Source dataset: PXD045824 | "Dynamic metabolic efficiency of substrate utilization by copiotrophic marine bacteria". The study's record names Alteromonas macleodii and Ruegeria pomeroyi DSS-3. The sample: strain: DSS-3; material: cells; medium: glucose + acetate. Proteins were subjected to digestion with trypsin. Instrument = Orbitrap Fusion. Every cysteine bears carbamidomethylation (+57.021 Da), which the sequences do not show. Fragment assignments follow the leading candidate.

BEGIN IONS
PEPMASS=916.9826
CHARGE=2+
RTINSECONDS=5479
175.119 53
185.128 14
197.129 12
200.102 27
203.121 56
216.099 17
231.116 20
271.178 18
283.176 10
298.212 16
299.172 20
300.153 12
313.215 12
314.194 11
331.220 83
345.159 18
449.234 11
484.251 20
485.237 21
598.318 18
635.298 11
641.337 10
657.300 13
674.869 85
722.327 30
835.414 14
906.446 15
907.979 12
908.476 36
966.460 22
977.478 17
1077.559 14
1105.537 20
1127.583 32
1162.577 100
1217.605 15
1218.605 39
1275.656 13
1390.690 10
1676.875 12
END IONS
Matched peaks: no assignments
Match: no peptide assigned
Observed mass: 1831.951 Da